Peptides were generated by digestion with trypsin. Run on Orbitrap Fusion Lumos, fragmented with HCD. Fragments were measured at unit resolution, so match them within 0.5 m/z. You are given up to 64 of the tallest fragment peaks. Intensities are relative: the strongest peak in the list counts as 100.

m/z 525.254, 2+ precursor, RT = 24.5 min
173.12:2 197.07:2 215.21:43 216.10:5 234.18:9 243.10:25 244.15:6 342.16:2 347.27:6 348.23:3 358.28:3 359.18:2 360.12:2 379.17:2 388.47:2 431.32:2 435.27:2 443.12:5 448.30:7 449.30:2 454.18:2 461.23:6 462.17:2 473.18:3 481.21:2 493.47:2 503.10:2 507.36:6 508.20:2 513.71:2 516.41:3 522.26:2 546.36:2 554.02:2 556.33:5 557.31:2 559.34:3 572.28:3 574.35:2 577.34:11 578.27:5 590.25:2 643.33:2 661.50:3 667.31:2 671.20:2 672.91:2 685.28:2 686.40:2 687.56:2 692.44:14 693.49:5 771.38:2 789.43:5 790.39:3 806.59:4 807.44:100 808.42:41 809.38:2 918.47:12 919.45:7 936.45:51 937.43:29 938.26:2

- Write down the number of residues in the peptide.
  9 residues long.

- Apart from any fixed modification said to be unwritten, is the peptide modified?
  No modification to report.

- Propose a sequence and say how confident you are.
  LEDDETLSK
P(correct): 0.99

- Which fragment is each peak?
  215.21 [a2] | 234.18 [y2] | 243.10 [b2] | 347.27 [y3] | 358.28 [b3] | 448.30 [y4] | 449.30 [y4 13C] | 473.18 [b4] | 516.41 [precursor-H2O++] | 559.34 [y5-H2O] | 577.34 [y5] | 578.27 [y5 13C] | 692.44 [y6] | 693.49 [y6 13C] | 789.43 [y7-H2O] | 807.44 [y7] | 808.42 [y7 13C] | 918.47 [y8-H2O] | 936.45 [y8] | 937.43 [y8 13C]

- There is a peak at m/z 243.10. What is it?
  m/z 243.10 is due to b2, that is, the first 2 residues (LE), charge 1+.

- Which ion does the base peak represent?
  m/z: 807.44 | Ion: y7 | Description: the last 7 residues (DDETLSK), charge 1+